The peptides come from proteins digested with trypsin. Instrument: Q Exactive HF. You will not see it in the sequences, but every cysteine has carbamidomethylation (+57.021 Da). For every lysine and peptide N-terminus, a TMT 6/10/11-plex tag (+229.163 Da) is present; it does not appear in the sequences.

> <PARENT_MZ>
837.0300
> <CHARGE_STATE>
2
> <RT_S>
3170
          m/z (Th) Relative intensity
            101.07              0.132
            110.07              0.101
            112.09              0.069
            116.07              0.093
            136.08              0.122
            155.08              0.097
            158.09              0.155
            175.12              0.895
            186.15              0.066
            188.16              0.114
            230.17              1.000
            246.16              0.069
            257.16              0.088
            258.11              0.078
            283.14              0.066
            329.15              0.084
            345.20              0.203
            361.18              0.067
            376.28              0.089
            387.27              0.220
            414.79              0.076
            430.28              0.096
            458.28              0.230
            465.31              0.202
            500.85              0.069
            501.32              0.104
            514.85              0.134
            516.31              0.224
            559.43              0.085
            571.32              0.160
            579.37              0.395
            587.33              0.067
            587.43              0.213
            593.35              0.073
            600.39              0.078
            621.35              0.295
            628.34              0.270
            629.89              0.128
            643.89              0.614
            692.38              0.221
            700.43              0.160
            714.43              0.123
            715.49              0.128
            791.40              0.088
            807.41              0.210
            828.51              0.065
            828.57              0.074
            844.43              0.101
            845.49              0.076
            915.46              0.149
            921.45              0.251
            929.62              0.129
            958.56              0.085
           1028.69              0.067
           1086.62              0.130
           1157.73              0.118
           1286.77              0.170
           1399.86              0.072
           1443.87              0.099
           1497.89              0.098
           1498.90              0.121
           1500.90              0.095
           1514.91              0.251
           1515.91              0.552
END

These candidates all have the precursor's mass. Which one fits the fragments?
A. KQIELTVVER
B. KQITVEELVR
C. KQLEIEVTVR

Answer: B, KQITVEELVR. Matched b and y ions: 8 for A, 17 for B and 10 for C.

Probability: 0.90
Annotated peaks: y1 = 175.12 | y3 = 387.27 | y4 = 516.31 | y8 = 958.56 | y9 = 1086.62 | b1 = 587.43 | b2 = 715.49 | b3 = 828.57 | b4 = 929.62 | b5 = 1028.69 | b5(2+) = 514.85 | b6 = 1157.73 | b6(2+) = 579.37 | b7 = 1286.77 | b7(2+) = 643.89 | b8 = 1399.86 | b8(2+) = 700.43 | y1-NH3 = 158.09 | y2-NH3 = 257.16 | a1 = 559.43 | parent-NH3(2+) = 828.51 | Q immonium = 101.07 | R-NH3 immonium = 112.09 | tag ion = 230.17